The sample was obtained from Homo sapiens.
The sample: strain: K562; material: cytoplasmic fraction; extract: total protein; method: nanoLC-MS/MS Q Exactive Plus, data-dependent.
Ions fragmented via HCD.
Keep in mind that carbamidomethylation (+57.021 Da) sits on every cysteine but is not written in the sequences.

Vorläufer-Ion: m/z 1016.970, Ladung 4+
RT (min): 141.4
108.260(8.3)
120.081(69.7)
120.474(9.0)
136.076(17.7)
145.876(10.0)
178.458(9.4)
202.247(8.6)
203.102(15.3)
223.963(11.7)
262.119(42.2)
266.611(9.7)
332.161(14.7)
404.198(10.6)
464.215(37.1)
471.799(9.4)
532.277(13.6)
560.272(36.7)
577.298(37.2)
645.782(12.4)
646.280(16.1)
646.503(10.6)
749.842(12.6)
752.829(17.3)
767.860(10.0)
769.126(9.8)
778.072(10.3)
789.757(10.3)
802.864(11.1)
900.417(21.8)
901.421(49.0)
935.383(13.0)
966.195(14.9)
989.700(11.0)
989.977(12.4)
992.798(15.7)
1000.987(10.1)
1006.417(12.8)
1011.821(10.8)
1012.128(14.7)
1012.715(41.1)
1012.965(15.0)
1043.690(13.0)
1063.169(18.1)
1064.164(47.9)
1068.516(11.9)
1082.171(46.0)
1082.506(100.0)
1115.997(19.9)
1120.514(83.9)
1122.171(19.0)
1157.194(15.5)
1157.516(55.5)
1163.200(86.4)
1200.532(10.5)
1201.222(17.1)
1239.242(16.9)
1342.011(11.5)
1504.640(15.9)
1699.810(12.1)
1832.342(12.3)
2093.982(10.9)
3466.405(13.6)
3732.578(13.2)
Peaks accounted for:
404.198  y3 +PCK
935.383  y7
1006.417  y8 +A
645.782  y10++ +FH
1504.640  y12 +VD
752.829  y12++
900.417  y15++ +PVV
1115.997  y19++
1063.169  y27+++
1082.171  y28+++ +G
1120.514  y29+++ +D
1163.200  y30+++ +Q
966.195  y33++++ +FNI
203.102  b2 +TT
464.215  b4 +FN
577.298  b5 +I
1082.506  b19++
332.161  b3-H2O
560.272  b5-NH3
262.119  internal FN
120.081  Imm-F
646.280  y10++ M+1
Top hit: TTFNIQDGPDFQDRVVNSETPVVVDFHAQWCGPCK at M+1
ID confidence: 40%
Competing matches: TTFNIQDGPDFQ[Deamidated]DRVVNSETPVVVDFHAQWCGPCK (prob. 25%); TTFNIQ[Deamidated]DGPDFQDRVVNSETPVVVDFHAQWCGPCK (prob. 20%)
From protein: Thioredoxin, mitochondrial (TXN2, Q99757) | Location: 60-94 | Taxon: Homo sapiens